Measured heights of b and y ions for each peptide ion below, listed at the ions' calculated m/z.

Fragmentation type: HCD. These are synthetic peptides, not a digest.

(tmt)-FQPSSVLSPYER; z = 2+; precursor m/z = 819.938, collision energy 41
1. 175.119(76) y1
2. 304.162(7) y2
3. 377.239(100) b1
4. 467.225(3) y3
5. 505.297(78) b2
6. 564.278(34) y4
7. 651.310(20) y5
8. 689.382(12) b4
9. 764.394(12) y6
10. 776.414(37) b5
11. 863.462(6) y7
12. 875.482(26) b6
13. 950.494(9) y8
14. 988.567(11) b7
15. 1037.526(11) y9
16. 1075.599(8) b8
17. 1134.579(43) y10
18. 1262.638(8) y11
19. 1464.757(9) b11

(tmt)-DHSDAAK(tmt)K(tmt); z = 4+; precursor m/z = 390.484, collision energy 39
1. 241.632(49) b2++
2. 285.148(9) b3++
3. 342.661(46) b4++
4. 345.197(95) b1
5. 367.270(18) y2++
6. 376.276(43) y1
7. 378.180(7) b5++
8. 402.789(42) y3++
9. 438.308(100) y4++
10. 482.256(37) b2
11. 495.821(38) y5++
12. 539.337(23) y6++
13. 684.315(6) b4

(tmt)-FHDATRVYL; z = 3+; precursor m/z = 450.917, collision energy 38
1. 132.102(13) y1
2. 257.652(61) b2++
3. 295.165(6) y2
4. 315.166(50) b3++
5. 350.684(12) b4++
6. 377.239(100) b1
7. 401.208(3) b5++
8. 479.259(32) b6++
9. 487.756(3) y8++
10. 514.298(36) b2
11. 528.793(6) b7++
12. 550.335(6) y4
13. 610.325(5) b8++
14. 629.324(10) b3
15. 651.382(23) y5
16. 700.362(2) b4
17. 722.420(37) y6
18. 801.409(2) b5
19. 837.446(28) y7

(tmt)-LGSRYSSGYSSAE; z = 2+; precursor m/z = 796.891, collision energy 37
1. 148.060(54) y1
2. 219.098(50) y2
3. 306.130(8) y3
4. 343.254(27) b1
5. 393.162(5) y4
6. 400.276(8) b2
7. 447.256(5) b6++
8. 487.308(8) b3
9. 490.772(9) b7++
10. 519.282(25) b8++
11. 600.814(40) b9++
12. 643.409(9) b4
13. 644.330(63) b10++
14. 687.846(100) b11++
15. 723.365(44) b12++
16. 980.536(3) b7
17. 1037.558(14) b8
18. 1106.475(3) y10
19. 1193.507(5) y11
20. 1200.621(12) b9
21. 1250.528(37) y12
22. 1287.653(9) b10
23. 1374.685(8) b11

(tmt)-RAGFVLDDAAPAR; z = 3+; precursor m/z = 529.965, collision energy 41
1. 172.108(4) y3++
2. 175.119(100) y1
3. 193.639(5) b1++
4. 246.156(8) y2
5. 257.669(7) b3++
6. 331.203(15) b4++
7. 343.209(22) y3
8. 380.737(14) b5++
9. 386.271(4) b1
10. 414.246(15) y4
11. 437.279(7) b6++
12. 485.283(53) y5
13. 494.793(24) b7++
14. 514.330(5) b3
15. 552.306(59) b8++
16. 587.825(18) b9++
17. 600.310(26) y6
18. 623.343(7) b10++
19. 661.398(11) b4
20. 715.337(28) y7
21. 760.467(8) b5
22. 828.421(9) y8
23. 1103.605(3) b8

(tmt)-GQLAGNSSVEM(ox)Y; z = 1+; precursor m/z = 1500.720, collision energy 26
1. 415.250(13) b2
2. 528.334(28) b3
3. 599.371(48) b4
4. 656.393(15) b5
5. 770.436(39) b6
6. 857.468(34) b7
7. 944.500(43) b8
8. 1043.568(79) b9
9. 1172.611(100) b10
10. 1319.646(37) b11

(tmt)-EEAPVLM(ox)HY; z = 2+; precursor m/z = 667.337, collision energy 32
1. 319.140(78) y2
2. 359.213(8) b1
3. 466.175(14) y3
4. 488.255(20) b2
5. 559.292(58) b3
6. 576.800(8) b8++
7. 579.260(5) y4
8. 656.345(15) b4
9. 755.414(100) b5
10. 775.381(3) y6
11. 868.498(84) b6
12. 1015.533(37) b7

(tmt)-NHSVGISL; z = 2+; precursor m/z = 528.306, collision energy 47
1. 110.071(33) imm H
2. 132.102(35) y1
3. 219.134(33) y2
4. 334.190(5) b4++
5. 344.213(100) b1
6. 362.701(23) b5++
7. 481.272(90) b2
8. 568.304(65) b3
9. 667.372(14) b4
10. 724.394(25) b5

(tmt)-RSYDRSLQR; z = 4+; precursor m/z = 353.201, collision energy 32
1. 175.119(100) y1
2. 193.639(24) b1++
3. 237.155(8) b2++
4. 303.178(91) y2
5. 318.687(6) b3++
6. 330.201(54) y5++
7. 332.180(13) b6+++
8. 369.875(5) b7+++
9. 376.200(77) b4++
10. 387.714(51) y6++
11. 412.561(25) b8+++
12. 416.262(38) y3
13. 454.251(7) b5++
14. 469.246(37) y7++
15. 503.294(51) y4
16. 512.762(37) y8++
17. 554.309(9) b7++
18. 751.394(6) b4

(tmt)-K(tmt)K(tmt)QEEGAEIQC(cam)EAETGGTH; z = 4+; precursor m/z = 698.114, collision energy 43
1. 129.066(9) y2++
2. 156.077(100) y1
3. 257.124(20) y2
4. 314.146(13) y3
5. 315.567(1) b2+++
6. 358.253(2) b3+++
7. 371.167(27) y4
8. 401.267(7) b4+++
9. 444.281(13) b5+++
10. 463.289(26) b6+++
11. 472.215(28) y5
12. 472.847(3) b2++
13. 486.968(28) b7+++
14. 529.982(59) b8+++
15. 536.876(5) b3++
16. 567.677(9) b9+++
17. 601.258(6) y6
18. 601.397(12) b4++
19. 610.363(4) b10+++
20. 665.919(15) b5++
21. 672.295(12) y7
22. 694.429(25) b6++
23. 729.948(34) b7++
24. 794.469(78) b8++
25. 801.337(3) y8
26. 851.011(8) b9++
27. 915.040(6) b10++
28. 961.368(4) y9

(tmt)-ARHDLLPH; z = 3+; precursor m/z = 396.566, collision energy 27
1. 156.077(24) y1
2. 229.158(3) b2++
3. 253.130(21) y2
4. 297.687(2) b3++
5. 355.201(43) b4++
6. 411.743(50) b5++
7. 457.308(2) b2
8. 468.285(100) b6++
9. 479.298(1) y4
10. 516.811(13) b7++
11. 822.478(3) b5
12. 935.562(3) b6

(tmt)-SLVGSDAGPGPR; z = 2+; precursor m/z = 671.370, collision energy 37
1. 175.119(5) y1
2. 272.172(4) y2
3. 317.202(28) b1
4. 329.193(1) y3
5. 426.246(7) y4
6. 430.286(30) b2
7. 483.267(6) y5
8. 529.355(21) b3
9. 554.305(100) y6
10. 586.376(7) b4
11. 669.331(3) y7
12. 673.408(5) b5
13. 756.363(3) y8
14. 788.435(61) b6
15. 813.385(25) y9
16. 859.472(12) b7
17. 912.453(20) y10
18. 916.494(29) b8
19. 1013.547(1) b9
20. 1025.537(14) y11
21. 1070.568(9) b10

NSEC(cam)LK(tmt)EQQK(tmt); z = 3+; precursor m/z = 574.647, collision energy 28
1. 202.082(21) b2
2. 331.125(14) b3
3. 376.276(54) y1
4. 381.221(32) y4++
5. 481.252(31) b6++
6. 504.334(100) y2
7. 545.774(14) b7++
8. 559.850(91) y5++
9. 609.803(22) b8++
10. 616.392(48) y6++
11. 632.393(40) y3
12. 696.408(96) y7++
13. 760.929(48) y8++
14. 761.435(78) y4

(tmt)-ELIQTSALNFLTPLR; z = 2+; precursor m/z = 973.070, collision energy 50
1. 175.119(25) y1
2. 288.203(1) y2
3. 359.213(100) b1
4. 385.256(9) y3
5. 472.297(52) b2
6. 486.303(2) y4
7. 585.381(31) b3
8. 713.440(14) b4
9. 814.487(4) b5
10. 901.519(5) b6
11. 972.556(2) b7